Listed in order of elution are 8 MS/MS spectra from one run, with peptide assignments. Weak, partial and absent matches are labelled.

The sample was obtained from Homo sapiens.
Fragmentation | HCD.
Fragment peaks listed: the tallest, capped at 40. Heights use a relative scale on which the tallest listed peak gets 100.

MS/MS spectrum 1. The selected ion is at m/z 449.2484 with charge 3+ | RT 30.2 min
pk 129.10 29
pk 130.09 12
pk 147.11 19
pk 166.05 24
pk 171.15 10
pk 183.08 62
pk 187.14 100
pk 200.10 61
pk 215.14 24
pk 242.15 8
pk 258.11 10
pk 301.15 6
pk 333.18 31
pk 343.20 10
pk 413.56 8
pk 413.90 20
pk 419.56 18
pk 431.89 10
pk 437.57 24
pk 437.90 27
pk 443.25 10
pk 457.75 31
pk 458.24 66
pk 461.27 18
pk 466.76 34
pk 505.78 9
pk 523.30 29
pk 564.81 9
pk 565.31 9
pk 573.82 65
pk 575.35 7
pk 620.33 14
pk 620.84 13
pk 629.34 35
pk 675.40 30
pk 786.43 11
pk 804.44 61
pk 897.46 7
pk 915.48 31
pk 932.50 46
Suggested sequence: AQTLQETLKGEK
How sure: high, 99%
Elemental formula: C57H100N16O21
Cleavages seen: 8 of 11
Ions assigned:
  187.14 int(TL-CO)
  458.24 y8-NH3^2
  573.82 y10^2
  183.08 b2-NH3
  804.44 y7
  200.10 b2
  932.50 y8
  629.34 y11-NH3^2
  466.76 y8^2
  915.48 y8-NH3
  457.75 y8-H2O^2
  333.18 y3
  675.40 y6
  129.10 y1-H2O
  523.30 y9^2
  215.14 int(TL)
  147.11 y1
  461.27 y4
  130.09 y1-NH3
  786.43 y7-H2O
  258.11 int(QE)
  343.20 int(QTL)
  565.31 y10-NH3^2
  564.81 y10-H2O^2
  242.15 int(LQ)
  301.15 b3

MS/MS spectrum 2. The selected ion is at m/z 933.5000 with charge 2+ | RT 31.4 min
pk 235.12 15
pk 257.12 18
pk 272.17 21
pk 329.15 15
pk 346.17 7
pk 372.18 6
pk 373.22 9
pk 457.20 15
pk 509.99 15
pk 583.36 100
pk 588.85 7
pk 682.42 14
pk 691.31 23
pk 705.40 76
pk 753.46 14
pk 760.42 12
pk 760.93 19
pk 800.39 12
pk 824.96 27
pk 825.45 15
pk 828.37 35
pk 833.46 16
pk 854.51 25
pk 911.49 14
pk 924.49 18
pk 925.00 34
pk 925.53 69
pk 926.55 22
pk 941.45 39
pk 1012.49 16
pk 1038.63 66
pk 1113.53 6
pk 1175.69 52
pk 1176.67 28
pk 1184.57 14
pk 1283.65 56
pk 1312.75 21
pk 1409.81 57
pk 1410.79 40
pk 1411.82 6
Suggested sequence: AEQQPHHLATAVPLTPR
How sure: high, 99%
Elemental formula: C82H132N26O24
Cleavages seen: 13 of 16
Ions assigned:
  583.36 y5
  705.40 y13^2
  925.53 y9
  1038.63 y10
  1409.81 y13
  1283.65 b12
  1175.69 y11
  941.45 b8
  828.37 b7
  925.00 precursor-NH3^2
  824.96 y15-NH3^2
  854.51 y8
  691.31 b6
  272.17 y2
  1312.75 y12
  760.93 y14-NH3^2
  924.49 precursor-H2O^2
  257.12 int(QQ)
  1012.49 b9
  833.46 y15^2
  235.12 int(PH)
  457.20 b4
  329.15 b3
  682.42 y6
  1184.57 b11
  753.46 y7
  760.42 y14-H2O^2
  373.22 y3
  372.18 int(PHH)
  1113.53 b10

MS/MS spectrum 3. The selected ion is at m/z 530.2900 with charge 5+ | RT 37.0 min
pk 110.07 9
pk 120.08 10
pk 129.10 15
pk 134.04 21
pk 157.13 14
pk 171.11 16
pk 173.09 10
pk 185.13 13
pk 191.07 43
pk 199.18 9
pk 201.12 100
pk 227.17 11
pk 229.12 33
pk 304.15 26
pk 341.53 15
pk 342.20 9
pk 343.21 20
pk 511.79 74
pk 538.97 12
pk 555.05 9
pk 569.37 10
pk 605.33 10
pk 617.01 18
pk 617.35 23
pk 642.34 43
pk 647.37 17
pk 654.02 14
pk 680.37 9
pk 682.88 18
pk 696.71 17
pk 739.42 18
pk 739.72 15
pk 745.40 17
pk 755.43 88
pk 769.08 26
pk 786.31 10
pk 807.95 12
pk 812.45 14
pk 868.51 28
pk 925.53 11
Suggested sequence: DLLAEQQPHHLATAVPLTPRVNIN
How sure: low, 60%
Ions assigned:
  201.12 a2
  229.12 b2
  617.35 y17^3
  925.53 y17^2
  342.20 b3
  110.07 immonium H

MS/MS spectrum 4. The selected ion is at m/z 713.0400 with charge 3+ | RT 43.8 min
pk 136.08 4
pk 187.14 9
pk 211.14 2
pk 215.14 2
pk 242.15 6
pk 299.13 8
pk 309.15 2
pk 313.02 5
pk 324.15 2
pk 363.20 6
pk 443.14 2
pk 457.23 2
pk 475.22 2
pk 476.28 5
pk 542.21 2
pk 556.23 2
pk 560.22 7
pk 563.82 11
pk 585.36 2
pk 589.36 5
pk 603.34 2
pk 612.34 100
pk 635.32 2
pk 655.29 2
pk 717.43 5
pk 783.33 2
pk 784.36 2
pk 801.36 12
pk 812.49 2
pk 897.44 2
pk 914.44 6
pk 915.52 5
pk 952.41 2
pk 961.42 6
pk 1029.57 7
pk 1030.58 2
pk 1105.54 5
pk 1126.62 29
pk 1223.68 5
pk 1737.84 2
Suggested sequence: LQSEDLDLPPGGPTQIISTR
How sure: high, 99%
Elemental formula: C92H153N25O33
Cleavages seen: 10 of 19
Ions assigned:
  612.34 y12^2
  1126.62 y11
  801.36 b7
  563.82 y11^2
  1029.57 y10
  242.15 b2
  363.20 y3
  914.44 b8
  589.36 y5
  915.52 y8
  717.43 y6
  1223.68 y12
  476.28 y4
  603.34 y12-H2O^2
  211.14 int(LP)
  897.44 b8-NH3
  457.23 int(DLDL)
  309.15 int(PPGG)
  556.23 b5-NH3

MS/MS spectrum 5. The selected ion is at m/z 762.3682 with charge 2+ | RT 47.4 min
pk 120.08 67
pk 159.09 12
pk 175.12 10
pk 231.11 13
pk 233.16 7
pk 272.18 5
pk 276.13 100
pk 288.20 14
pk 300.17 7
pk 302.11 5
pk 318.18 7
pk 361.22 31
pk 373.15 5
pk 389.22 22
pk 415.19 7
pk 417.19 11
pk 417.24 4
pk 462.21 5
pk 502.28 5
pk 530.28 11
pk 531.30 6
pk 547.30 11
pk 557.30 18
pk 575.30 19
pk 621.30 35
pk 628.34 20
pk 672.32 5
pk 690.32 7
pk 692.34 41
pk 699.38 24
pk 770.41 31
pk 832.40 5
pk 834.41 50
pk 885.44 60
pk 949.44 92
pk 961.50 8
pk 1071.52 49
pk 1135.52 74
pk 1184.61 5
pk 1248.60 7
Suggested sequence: AGFLWDAAAGM[Oxidation]ELR
How sure: high, 99%
Elemental formula: C68H102N18O20S
Cleavages seen: 9 of 13
Ions assigned:
  276.13 b3
  949.44 y9
  1135.52 y10
  120.08 immonium F
  885.44 y9-CH4SO
  834.41 y8
  1071.52 y10-CH4SO
  692.34 y6
  621.30 y5
  770.41 y8-CH4SO
  361.22 a4
  699.38 y7-CH4SO
  389.22 b4
  628.34 y6-CH4SO
  575.30 b5
  557.30 y5-CH4SO
  288.20 y2
  159.09 immonium W
  547.30 a5
  175.12 y1
  318.18 int(GFL)
  300.17 int(LW)
  690.32 b6
  1248.60 y11
  302.11 int(WD)
  1184.61 y11-CH4SO
  373.15 int(WDA)
  832.40 b8
  272.18 int(LW-CO)
  672.32 b6-H2O
  417.24 y3

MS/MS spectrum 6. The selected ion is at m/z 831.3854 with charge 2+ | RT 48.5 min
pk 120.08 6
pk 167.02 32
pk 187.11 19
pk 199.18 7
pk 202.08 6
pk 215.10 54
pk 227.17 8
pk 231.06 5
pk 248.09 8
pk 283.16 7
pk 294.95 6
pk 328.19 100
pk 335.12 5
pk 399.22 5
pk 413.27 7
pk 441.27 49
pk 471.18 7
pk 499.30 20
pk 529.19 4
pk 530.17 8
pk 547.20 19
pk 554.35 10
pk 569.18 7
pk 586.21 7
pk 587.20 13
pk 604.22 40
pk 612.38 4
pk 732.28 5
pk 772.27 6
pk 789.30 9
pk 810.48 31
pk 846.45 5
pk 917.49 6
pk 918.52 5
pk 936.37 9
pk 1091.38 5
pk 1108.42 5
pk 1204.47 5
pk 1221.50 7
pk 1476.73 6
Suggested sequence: DVIILGDFGQGPDSND
How sure: high, 99%
Elemental formula: C71H108N18O28
Cleavages seen: 11 of 15
Ions assigned:
  328.19 b3
  215.10 b2
  441.27 b4
  604.22 y6
  187.11 a2
  547.20 y5
  587.20 y6-NH3
  554.35 b5
  789.30 y8
  936.37 y9
  248.09 y2
  530.17 y5-NH3
  227.17 int(II)
  413.27 a4
  586.21 y6-H2O
  199.18 int(II-CO)
  1221.50 y12
  772.27 y8-NH3
  202.08 int(SN)
  120.08 immonium F
  1108.42 y11
  399.22 int(ILGD)
  1091.38 y11-NH3
  335.12 y3
  231.06 y2-NH3
  732.28 y7
  1204.47 y12-NH3
  529.19 y5-H2O

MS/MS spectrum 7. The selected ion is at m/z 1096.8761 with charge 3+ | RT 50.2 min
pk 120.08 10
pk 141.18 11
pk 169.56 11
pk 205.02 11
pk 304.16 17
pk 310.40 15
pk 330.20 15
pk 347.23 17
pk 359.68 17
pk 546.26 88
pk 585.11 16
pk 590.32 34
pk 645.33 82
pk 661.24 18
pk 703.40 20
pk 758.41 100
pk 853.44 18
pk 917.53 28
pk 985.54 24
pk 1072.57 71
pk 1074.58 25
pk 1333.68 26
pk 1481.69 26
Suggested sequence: [Carbamyl]-PRDPSDLSHSRKFSAAC[Carbamidomethyl]NFSNILVNQER
How sure: fairly high, 90%
Elemental formula: C138H218N46O46S
Cleavages seen: 7 of 27
Ions assigned:
  758.41 y6
  546.26 y4
  645.33 y5
  1072.57 y9
  1333.68 y11
  985.54 y8
  304.16 y2
  120.08 immonium F

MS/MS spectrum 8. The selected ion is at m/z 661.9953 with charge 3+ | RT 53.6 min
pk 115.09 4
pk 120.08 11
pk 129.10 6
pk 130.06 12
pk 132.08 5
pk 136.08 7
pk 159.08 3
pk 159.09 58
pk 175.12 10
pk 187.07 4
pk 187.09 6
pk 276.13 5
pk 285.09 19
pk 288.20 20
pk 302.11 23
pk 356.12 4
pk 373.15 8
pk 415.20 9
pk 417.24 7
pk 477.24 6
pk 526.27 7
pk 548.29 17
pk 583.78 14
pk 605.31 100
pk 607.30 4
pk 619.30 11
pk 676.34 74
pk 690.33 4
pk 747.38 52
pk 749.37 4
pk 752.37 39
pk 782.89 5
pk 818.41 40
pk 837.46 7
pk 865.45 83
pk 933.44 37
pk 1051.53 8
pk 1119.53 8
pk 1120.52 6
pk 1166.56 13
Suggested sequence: KGAGYAGFLWDAAAGMELR
How sure: high, 99%
Elemental formula: C90H134N24O25S
Cleavages seen: 13 of 18
Ions assigned:
  605.31 b7
  865.45 b9
  676.34 y6
  159.09 immonium W
  747.38 y7
  818.41 y8
  752.37 b8
  933.44 y9
  302.11 int(WD)
  288.20 y2
  548.29 b6
  583.78 b11^2
  1166.56 b11
  120.08 b3-H2O^2
  619.30 b12^2
  175.12 y1
  415.20 int(LWD)
  1119.53 y10
  373.15 int(WDA)
  1051.53 b10
  526.27 b10^2
  837.46 a9
  136.08 immonium Y
  417.24 y3
  477.24 b5
  276.13 int(AGF)
  690.33 b14^2
  187.07 int(DA)